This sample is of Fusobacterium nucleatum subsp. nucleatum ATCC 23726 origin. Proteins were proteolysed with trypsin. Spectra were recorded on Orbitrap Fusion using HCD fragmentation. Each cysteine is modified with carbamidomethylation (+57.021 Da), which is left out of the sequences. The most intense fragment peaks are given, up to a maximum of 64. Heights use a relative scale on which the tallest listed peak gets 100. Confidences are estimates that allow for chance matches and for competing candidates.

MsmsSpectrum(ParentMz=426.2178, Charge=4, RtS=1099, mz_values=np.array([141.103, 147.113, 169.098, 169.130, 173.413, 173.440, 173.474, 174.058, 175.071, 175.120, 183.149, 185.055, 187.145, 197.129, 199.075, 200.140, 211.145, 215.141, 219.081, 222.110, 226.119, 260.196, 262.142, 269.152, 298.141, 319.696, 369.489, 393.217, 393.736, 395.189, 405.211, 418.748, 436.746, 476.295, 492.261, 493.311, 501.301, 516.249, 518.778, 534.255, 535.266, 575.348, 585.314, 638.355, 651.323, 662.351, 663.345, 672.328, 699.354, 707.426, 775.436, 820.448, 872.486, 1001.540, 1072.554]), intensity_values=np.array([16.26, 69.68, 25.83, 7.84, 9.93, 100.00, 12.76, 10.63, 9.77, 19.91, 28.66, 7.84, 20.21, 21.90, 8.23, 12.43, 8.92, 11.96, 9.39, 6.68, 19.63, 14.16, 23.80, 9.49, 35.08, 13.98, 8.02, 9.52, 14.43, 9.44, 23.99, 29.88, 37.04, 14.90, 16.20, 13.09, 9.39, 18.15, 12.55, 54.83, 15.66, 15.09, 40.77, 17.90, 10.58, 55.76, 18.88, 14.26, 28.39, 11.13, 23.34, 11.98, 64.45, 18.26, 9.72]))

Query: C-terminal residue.
Arginine, symbol R.

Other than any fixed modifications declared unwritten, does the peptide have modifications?
No, none.

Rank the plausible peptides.
  MDSAKPAEPLKETER [0.99]

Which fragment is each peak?
872.486 y7; 662.351 y5; 534.255 y4; 585.314 y10²⁺; 436.746 y7²⁺; 298.141 int. PAE; 405.211 y3; 775.436 y6; 175.120 y1; 1001.540 y8; 516.249 y4-H2O; 492.261 y8-H2O²⁺; 219.081 a2